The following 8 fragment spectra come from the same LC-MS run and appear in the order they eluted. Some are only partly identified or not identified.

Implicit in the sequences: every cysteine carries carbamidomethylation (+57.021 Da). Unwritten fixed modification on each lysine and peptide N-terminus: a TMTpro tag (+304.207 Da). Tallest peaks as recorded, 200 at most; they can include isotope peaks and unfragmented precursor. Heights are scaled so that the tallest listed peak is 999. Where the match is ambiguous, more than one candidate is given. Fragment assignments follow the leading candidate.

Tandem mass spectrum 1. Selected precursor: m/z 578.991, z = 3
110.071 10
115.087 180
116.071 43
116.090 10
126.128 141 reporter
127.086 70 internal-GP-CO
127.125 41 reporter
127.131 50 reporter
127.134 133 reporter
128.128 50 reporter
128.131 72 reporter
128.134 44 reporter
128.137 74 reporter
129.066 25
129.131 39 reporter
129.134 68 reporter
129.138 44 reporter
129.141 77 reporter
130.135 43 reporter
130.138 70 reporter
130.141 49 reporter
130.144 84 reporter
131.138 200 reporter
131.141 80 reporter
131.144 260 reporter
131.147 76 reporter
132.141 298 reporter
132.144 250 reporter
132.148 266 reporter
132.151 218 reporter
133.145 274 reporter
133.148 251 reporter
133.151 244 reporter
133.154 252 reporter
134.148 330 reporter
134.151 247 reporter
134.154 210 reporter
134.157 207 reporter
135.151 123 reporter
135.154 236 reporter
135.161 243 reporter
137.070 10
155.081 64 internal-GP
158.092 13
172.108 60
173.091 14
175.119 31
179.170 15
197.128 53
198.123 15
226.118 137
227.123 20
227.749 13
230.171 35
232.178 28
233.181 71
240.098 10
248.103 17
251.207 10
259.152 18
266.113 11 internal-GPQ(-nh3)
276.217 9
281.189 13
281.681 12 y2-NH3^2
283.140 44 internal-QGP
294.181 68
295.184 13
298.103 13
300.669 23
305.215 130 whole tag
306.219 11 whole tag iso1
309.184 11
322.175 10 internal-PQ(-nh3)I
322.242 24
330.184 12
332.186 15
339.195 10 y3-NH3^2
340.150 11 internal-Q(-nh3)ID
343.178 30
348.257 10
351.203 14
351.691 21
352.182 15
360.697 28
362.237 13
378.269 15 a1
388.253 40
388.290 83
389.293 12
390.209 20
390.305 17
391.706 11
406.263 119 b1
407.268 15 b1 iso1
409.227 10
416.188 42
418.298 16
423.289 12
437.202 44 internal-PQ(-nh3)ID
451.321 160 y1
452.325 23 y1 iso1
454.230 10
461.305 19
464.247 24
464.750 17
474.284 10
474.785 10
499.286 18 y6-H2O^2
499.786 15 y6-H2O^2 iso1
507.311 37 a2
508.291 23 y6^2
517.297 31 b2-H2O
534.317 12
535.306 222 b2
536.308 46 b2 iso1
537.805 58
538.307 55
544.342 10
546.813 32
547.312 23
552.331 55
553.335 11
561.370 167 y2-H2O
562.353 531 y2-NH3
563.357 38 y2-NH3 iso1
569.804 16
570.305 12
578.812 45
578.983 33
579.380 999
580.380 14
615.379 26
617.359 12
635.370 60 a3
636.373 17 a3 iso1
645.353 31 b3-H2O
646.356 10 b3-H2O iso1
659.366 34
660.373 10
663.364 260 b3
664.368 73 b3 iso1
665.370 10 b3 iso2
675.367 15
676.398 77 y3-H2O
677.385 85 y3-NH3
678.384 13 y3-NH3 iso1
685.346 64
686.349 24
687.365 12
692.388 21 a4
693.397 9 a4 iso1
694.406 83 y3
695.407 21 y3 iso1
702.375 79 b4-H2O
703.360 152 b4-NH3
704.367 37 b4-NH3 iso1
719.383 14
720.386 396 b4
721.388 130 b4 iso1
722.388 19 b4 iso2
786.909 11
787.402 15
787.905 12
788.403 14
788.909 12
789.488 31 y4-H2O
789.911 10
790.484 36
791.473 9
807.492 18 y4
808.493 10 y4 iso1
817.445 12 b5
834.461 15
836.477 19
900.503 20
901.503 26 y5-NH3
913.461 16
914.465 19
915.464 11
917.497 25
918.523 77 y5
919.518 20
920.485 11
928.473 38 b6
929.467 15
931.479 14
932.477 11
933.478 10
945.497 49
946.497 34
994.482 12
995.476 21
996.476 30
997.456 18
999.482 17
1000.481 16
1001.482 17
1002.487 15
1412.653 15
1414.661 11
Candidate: TEQGPQ(-nh3)IDQK
Match confidence: fair
Not ruled out: TEQGPQIDQ(-nh3)K (speculative)
The peaks do not settle the modification site.

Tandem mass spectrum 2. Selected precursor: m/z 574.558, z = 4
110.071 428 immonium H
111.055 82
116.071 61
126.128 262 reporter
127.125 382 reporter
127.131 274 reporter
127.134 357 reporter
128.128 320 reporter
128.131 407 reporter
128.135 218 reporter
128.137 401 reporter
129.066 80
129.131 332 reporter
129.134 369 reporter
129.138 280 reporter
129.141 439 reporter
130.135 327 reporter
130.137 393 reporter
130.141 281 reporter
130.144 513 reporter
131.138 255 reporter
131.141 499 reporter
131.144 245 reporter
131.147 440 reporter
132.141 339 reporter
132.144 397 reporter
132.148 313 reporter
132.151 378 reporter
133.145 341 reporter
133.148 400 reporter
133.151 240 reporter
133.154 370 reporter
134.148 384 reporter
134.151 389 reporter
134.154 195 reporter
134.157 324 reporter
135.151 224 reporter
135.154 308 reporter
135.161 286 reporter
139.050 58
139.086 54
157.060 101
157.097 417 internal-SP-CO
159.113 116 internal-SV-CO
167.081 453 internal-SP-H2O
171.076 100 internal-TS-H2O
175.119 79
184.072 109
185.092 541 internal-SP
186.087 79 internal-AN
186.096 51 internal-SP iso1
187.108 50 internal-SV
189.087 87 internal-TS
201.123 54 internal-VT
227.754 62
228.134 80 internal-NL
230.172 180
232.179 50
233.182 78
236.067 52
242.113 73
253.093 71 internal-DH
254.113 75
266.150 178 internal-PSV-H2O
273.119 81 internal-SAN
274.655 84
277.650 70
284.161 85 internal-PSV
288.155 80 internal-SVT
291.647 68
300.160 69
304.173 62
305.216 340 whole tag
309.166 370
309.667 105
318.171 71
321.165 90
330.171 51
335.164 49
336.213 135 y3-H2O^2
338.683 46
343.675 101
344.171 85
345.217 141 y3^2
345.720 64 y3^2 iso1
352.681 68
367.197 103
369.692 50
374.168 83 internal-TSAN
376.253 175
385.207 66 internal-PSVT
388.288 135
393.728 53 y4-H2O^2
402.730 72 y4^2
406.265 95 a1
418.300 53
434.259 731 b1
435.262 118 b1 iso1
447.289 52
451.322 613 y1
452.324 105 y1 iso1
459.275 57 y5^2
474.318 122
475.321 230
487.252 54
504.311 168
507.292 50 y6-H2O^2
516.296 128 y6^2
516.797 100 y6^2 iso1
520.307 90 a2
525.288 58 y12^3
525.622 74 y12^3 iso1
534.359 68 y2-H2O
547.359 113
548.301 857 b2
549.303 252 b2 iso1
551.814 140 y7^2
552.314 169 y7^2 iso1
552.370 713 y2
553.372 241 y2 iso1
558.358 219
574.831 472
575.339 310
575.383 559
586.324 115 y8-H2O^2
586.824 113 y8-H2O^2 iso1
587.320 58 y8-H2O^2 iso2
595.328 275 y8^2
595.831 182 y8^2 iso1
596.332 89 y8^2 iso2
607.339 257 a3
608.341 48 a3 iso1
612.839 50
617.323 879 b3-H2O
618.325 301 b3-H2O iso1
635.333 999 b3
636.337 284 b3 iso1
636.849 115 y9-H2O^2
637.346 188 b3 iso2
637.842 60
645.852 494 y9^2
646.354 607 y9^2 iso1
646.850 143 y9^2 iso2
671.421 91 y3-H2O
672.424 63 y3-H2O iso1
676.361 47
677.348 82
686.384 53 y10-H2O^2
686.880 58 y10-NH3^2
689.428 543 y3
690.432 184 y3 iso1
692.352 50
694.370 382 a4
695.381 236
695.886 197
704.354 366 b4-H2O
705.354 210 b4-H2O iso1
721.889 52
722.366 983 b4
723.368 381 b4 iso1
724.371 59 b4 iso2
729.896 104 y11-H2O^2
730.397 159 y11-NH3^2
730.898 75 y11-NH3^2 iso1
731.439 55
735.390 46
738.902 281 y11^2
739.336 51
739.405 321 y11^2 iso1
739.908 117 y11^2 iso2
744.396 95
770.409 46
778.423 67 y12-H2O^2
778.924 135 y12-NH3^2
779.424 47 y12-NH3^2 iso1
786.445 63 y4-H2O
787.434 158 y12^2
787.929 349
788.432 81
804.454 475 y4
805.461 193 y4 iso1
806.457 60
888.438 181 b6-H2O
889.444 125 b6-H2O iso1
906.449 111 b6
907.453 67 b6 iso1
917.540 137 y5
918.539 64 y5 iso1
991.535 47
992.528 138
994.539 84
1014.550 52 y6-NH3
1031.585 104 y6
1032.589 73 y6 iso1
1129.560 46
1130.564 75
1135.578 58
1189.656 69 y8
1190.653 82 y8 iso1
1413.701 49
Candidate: ENSSPSVTSANLDHTK
Match confidence: firm
Chemical formula: C84[13C]14H161N23[15N]4O35; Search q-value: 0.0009; Protein match: Cyclin-K (CCNK, O75909); Organism: Homo sapiens

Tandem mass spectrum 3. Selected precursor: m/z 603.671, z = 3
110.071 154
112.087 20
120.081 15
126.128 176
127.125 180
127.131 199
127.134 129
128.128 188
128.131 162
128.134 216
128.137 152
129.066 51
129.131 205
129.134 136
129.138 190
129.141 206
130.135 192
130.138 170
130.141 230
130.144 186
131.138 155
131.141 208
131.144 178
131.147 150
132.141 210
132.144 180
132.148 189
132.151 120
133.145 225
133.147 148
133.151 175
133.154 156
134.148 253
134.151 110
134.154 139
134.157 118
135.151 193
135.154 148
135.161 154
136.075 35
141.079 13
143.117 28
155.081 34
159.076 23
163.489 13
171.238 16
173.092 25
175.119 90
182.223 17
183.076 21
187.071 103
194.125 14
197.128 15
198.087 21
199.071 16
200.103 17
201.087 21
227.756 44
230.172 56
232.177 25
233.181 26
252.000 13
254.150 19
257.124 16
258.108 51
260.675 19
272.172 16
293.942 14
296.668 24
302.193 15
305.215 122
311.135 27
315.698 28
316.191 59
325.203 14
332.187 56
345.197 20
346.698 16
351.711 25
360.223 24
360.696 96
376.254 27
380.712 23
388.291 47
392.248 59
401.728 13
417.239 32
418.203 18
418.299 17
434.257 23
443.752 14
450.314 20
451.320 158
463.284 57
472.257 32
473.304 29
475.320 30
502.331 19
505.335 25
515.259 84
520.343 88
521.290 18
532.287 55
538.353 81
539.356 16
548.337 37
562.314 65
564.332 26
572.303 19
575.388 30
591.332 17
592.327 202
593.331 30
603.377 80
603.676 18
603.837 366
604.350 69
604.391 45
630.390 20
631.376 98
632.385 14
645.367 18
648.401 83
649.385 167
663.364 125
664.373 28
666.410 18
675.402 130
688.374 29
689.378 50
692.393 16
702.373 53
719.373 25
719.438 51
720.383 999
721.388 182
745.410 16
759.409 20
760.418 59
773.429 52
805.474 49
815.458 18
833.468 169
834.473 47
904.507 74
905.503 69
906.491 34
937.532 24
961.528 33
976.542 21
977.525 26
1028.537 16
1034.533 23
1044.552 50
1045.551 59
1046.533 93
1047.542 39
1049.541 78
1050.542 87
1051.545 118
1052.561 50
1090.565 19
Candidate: unassigned

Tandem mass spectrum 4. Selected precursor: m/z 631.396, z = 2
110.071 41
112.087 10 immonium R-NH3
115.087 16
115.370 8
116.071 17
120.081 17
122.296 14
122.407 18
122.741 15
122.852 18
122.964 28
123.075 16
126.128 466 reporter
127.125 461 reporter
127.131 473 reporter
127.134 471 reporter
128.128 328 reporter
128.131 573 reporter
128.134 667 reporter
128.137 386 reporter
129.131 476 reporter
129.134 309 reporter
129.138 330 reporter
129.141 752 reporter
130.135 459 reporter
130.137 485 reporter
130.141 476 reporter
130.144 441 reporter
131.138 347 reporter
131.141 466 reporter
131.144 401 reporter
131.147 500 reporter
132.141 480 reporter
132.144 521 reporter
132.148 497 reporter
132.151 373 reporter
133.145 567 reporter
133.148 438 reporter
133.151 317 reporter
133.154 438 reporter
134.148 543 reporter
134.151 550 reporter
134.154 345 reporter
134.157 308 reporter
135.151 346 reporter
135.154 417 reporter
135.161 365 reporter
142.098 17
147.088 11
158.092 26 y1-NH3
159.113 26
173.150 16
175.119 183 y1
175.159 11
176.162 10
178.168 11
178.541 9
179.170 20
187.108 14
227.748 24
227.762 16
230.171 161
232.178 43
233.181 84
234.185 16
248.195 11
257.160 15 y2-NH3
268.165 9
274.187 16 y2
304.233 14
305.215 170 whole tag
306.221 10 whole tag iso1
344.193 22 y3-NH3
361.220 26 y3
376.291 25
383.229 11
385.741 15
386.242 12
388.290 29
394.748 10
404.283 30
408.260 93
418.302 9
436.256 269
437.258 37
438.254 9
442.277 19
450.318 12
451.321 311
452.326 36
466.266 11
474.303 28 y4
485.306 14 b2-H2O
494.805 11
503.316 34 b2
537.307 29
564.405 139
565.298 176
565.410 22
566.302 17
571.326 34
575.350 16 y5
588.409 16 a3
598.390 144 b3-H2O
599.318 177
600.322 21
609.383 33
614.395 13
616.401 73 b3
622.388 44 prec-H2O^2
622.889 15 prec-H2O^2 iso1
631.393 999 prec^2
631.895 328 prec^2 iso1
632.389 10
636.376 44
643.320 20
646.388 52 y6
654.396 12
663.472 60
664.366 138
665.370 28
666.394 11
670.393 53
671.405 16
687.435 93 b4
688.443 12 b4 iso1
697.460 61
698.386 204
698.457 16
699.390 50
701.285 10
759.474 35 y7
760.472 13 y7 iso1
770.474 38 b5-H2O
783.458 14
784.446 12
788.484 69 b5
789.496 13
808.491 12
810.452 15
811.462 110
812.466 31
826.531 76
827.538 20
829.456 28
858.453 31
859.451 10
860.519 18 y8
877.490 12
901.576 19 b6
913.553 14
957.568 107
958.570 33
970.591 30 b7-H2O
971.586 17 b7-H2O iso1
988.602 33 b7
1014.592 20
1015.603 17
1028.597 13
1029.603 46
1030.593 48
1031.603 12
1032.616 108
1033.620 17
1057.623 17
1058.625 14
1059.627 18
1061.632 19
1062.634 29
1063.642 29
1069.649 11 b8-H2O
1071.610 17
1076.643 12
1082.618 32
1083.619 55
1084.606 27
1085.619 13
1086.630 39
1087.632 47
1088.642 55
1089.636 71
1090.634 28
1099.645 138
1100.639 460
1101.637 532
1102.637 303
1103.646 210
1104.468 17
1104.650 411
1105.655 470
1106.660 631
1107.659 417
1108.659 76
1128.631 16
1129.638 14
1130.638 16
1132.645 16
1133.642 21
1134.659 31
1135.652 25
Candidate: PTLATLSVR
Match confidence: good
Chemical formula: C50[13C]7H101N13[15N]2O16; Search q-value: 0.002; Protein match: Nischarin (NISCH, Q9Y2I1); Organism: Homo sapiens

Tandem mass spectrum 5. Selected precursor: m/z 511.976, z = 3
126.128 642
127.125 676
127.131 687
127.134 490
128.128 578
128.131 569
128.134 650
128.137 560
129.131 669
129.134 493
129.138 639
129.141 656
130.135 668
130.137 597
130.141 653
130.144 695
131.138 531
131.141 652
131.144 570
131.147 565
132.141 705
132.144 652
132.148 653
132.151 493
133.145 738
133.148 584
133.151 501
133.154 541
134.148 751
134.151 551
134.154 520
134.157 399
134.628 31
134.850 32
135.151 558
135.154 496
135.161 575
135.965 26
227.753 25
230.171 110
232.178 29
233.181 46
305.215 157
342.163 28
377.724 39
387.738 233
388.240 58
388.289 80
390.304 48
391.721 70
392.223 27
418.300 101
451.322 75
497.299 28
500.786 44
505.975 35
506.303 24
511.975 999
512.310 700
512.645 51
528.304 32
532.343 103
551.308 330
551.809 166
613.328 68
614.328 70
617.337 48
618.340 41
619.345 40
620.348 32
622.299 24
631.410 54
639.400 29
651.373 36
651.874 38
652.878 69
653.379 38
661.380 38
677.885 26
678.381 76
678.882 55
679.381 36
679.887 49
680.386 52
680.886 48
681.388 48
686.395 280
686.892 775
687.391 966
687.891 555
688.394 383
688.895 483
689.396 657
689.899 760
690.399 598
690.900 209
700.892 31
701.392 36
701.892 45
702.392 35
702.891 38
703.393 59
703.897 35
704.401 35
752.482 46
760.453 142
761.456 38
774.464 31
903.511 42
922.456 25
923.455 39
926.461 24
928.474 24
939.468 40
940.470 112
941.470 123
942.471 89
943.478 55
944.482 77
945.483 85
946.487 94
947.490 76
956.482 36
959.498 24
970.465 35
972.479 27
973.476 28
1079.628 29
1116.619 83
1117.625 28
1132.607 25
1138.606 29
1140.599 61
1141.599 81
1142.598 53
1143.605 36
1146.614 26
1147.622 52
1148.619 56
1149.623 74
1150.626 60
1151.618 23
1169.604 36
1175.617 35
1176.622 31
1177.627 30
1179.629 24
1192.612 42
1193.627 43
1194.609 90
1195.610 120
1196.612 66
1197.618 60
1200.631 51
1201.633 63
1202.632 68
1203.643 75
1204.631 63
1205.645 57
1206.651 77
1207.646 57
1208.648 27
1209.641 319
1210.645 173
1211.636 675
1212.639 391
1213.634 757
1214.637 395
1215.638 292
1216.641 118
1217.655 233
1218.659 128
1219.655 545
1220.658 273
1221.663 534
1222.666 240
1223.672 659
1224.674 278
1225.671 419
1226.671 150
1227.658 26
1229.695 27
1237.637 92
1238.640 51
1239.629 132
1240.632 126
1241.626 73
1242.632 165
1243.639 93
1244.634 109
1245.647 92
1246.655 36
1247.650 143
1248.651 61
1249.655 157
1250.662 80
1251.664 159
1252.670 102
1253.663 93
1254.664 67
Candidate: unassigned

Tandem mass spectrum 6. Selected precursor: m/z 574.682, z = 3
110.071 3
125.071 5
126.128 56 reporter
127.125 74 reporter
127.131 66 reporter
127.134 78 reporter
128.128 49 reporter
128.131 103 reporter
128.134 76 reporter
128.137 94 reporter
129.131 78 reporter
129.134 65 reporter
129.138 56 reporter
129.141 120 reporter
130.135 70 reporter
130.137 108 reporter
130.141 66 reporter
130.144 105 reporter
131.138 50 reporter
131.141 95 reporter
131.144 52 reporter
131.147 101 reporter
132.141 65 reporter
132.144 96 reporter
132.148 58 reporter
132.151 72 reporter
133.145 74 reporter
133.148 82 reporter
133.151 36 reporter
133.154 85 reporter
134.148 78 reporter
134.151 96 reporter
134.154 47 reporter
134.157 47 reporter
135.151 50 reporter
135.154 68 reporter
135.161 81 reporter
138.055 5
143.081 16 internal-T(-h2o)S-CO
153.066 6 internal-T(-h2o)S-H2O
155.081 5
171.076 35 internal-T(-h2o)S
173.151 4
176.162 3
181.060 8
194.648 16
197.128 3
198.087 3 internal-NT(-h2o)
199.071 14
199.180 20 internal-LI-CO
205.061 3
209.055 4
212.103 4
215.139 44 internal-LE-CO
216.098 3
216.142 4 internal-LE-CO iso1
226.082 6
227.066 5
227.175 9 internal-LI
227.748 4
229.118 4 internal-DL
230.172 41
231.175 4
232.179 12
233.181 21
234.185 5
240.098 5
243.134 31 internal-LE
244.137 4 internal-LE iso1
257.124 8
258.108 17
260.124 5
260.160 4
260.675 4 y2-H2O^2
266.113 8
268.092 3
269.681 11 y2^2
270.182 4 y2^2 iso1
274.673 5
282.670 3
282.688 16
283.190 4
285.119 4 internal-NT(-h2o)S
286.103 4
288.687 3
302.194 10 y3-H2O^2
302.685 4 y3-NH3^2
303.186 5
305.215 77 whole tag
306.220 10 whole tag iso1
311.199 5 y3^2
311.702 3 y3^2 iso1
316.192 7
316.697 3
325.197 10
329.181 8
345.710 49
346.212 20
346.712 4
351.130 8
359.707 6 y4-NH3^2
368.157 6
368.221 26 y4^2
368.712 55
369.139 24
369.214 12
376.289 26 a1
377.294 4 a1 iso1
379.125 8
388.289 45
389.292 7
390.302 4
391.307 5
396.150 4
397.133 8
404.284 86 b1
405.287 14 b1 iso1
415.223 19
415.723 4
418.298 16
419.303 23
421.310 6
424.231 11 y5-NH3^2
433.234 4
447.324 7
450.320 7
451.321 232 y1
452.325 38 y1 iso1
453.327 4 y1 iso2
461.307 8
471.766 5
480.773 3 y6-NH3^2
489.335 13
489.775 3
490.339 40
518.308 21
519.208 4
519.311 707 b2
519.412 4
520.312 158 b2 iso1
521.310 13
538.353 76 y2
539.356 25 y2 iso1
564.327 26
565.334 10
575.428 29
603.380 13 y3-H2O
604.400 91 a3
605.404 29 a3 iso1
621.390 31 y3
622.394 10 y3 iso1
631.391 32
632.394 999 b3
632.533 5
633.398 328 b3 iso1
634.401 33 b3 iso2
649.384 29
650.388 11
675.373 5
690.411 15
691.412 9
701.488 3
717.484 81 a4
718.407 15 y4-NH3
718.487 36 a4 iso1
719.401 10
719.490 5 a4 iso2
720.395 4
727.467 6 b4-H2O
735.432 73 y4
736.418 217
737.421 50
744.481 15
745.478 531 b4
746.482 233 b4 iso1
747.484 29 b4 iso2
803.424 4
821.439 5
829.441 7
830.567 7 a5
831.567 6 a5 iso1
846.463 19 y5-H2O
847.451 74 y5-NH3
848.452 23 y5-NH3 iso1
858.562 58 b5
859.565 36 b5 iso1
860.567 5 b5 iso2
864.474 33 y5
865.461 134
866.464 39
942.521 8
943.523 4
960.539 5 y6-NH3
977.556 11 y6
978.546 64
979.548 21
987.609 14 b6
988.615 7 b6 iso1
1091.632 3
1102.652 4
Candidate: VDLILENT(-h2o)SK
Match confidence: good
Chemical formula: C65[13C]14H134N14[15N]4O23; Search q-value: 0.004; Protein match: Ribosome biogenesis protein NOP53 (NOP53, Q9NZM5); Organism: Homo sapiens

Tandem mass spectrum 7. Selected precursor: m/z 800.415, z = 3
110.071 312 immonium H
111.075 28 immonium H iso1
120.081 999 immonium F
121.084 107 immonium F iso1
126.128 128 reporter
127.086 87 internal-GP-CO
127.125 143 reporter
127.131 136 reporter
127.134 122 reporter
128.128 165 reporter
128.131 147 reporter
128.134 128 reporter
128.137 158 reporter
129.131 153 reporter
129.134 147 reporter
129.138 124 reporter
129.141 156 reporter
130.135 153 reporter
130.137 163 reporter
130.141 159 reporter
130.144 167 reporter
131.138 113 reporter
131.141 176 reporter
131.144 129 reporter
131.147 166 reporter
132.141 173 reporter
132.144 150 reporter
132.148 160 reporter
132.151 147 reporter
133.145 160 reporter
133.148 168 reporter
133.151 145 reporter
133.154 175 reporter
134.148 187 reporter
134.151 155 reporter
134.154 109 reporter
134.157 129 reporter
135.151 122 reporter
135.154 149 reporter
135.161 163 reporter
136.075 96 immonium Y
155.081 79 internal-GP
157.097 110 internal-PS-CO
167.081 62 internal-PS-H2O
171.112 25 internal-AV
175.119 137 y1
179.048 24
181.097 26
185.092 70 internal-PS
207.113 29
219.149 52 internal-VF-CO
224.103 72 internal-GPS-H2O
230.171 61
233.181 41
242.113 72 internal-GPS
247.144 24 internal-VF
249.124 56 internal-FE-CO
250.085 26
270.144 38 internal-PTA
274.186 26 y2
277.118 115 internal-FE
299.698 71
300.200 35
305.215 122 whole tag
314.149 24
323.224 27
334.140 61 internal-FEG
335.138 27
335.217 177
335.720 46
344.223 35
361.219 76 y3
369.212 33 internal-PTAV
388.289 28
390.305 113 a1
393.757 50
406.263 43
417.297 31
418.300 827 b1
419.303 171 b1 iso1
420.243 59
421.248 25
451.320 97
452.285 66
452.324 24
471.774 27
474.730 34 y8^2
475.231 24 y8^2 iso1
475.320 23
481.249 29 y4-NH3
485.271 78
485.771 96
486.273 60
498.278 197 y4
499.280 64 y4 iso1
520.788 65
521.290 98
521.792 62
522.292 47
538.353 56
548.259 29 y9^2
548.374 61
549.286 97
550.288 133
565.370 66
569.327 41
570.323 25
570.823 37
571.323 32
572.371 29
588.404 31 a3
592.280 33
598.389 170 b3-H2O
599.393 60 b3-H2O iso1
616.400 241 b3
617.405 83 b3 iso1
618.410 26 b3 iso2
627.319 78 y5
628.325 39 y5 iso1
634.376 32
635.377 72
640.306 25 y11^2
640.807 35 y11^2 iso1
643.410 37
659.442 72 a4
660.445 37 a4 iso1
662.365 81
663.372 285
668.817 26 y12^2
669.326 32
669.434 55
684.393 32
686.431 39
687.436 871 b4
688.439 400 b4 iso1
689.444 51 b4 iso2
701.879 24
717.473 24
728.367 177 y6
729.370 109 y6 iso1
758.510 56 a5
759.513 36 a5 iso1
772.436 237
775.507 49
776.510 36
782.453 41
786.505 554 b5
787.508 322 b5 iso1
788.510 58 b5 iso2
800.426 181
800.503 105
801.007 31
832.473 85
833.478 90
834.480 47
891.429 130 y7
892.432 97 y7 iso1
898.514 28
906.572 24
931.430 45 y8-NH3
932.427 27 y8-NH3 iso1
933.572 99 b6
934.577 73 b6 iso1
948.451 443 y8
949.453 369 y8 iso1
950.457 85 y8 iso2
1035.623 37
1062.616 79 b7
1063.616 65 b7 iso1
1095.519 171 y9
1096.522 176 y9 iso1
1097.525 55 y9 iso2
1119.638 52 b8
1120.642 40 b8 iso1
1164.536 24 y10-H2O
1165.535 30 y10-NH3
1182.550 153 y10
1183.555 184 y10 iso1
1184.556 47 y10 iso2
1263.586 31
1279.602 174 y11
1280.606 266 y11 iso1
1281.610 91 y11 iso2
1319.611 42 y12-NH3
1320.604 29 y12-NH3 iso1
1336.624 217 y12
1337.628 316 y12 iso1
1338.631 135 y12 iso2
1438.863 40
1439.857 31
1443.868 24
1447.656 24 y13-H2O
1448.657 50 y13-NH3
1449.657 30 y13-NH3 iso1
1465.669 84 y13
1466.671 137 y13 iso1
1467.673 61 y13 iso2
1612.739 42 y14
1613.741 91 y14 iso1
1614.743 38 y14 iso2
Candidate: LPTAVFEGPSFGYTEHSVR selected as M+1
Match confidence: firm
Chemical formula: C104[13C]7H165N25[15N]2O32; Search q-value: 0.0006; Protein match: Dystrobrevin beta (DTNB, O60941); Organism: Homo sapiens

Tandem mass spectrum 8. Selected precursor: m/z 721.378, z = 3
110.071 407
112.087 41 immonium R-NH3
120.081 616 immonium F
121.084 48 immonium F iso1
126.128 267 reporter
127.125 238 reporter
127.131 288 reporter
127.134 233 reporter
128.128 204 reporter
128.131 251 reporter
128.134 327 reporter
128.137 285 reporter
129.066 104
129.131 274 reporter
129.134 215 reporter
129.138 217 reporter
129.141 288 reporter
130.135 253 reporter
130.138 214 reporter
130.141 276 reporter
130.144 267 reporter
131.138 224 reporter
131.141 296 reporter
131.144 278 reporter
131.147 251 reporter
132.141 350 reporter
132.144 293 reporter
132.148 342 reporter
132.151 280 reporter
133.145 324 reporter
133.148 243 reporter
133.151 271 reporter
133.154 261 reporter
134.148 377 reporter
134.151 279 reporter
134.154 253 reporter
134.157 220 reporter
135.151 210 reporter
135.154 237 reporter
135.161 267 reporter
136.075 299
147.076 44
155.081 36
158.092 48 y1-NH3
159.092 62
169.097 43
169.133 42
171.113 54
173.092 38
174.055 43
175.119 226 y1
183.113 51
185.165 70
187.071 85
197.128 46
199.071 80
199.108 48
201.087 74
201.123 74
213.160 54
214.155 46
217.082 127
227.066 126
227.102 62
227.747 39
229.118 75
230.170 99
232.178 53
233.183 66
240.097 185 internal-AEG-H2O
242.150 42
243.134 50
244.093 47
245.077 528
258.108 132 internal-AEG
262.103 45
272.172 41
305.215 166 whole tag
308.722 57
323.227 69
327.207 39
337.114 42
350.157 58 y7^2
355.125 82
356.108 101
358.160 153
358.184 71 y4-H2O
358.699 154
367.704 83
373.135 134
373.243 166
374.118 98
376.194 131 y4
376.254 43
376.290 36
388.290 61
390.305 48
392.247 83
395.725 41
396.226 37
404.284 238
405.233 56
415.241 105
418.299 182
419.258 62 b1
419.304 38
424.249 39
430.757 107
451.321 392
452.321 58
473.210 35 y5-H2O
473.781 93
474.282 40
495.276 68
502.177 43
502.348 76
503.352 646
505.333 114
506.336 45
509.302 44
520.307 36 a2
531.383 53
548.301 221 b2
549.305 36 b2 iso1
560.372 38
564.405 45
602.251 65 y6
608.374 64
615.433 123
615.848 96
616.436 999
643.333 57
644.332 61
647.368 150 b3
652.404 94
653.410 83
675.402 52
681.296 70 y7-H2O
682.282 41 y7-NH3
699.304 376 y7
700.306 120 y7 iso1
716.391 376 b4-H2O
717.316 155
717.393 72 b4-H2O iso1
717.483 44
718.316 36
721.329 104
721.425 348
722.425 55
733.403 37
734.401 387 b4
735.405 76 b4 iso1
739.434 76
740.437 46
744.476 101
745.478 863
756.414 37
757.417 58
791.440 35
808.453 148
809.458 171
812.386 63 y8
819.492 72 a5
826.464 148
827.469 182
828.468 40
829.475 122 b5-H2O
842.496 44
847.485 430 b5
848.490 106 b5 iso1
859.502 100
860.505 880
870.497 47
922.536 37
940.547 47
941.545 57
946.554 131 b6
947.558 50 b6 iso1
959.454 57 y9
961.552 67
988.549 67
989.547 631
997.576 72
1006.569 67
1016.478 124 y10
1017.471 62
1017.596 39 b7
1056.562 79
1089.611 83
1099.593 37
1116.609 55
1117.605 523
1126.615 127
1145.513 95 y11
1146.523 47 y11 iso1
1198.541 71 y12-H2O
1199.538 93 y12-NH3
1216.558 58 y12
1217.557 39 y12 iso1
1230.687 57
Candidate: NEVSLVAEGFLPE(-h2o)DGSGR
Match confidence: tentative
Not ruled out: NEVSLVAEGFLPED(-h2o)GSGR (tentative)
The peaks do not settle the modification site.
Protein match: Elongator complex protein 1 (ELP1, O95163); Organism: Homo sapiens

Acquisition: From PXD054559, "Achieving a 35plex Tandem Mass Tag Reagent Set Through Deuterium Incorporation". Sample source (organism): Homo sapiens. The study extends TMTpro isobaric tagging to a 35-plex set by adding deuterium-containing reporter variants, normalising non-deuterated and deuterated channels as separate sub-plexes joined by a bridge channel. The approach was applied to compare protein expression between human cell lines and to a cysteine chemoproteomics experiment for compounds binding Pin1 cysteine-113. Enzyme: trypsin. Method used for fragmentation: HCD.